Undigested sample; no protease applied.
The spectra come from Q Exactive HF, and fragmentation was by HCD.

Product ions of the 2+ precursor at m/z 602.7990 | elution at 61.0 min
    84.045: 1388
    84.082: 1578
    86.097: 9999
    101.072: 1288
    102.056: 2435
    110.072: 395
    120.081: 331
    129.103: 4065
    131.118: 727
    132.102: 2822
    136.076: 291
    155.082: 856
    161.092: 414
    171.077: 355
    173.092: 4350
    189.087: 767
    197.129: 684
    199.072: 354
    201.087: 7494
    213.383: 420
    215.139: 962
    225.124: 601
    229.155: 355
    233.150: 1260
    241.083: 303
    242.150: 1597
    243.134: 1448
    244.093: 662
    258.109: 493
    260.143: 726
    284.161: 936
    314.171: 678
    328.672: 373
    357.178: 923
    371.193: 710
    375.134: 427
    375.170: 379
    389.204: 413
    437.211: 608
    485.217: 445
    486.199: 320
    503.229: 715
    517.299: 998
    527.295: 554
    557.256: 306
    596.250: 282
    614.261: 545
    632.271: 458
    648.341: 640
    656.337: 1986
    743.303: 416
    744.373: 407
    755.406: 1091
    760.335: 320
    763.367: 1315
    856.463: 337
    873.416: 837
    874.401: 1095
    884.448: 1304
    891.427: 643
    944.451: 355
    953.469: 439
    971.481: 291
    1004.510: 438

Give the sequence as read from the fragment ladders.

For precursor m/z 602.7990 and charge 2+: neutral mass 1203.583 Da.

y ladder, starting at 19.018 for water plus a proton, read from the C-terminus:
y1 132.102: +113.084 = L/I
y3 389.204: +257.102 = a gap that fits A + W, or E + Q (order open)
y4 517.299: +128.095 = K
y5 648.341: +131.042 = M
y6 763.367: +115.026 = D
y7 891.427: +128.060 = Q
y8 1004.510: +113.083 = L/I
Difference between MH+ and the last y ion: 200.08 = a gap that fits A + E, or C + P (order open)

b series, reading in from the N-terminus, initial value a proton (1.007):
b2 201.087: +200.080 = a gap that fits A + E, or C + P (order open)
b3 314.171: +113.084 = L/I
b5 557.256: +243.085 = a gap that fits D + Q, or E + N, or G + W (order open)
b ion 944.451: +387.195 = an unread stretch
MH+ less water exceeds the last b ion by 242.13, corresponding to a gap that fits E + L/I, or K + N (order open)

b 944.451 plus y 389.204 differs from the neutral mass plus two protons by 128.06 = Q
b 944.451 plus y 132.102 differs from the neutral mass plus two protons by 129.04 = E

The steps fix [200.080 Da]LQDMKQEL, where a mass stands for residues that they leave open. Any L could be I.

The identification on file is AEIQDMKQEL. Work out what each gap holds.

200.080 Da is AE, whose residues add up to 200.080.
Its calculated mass is 1203.581 Da, and the precursor gives 1203.583.

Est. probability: 99%
Identified fragments:
84.045 immonium E-H2O
84.082 immonium K-NH3
86.097 immonium L/I
101.072 immonium Q
102.056 immonium E
132.102 y1
173.092 a2
201.087 b2
242.150 IQ internal
243.134 y2-H2O
244.093 QD internal
258.109 QE internal
260.143 MK internal
314.171 b3
357.178 IQD internal
371.193 y3-H2O
375.134 QDM internal
375.170 DMK internal
389.204 y3
437.211 y7-H2O 2+
503.229 QDMK internal
517.299 y4
557.256 b5
648.341 y5
763.367 y6
873.416 y7-H2O
874.401 y7-NH3
891.427 y7
944.451 b8
1004.510 y8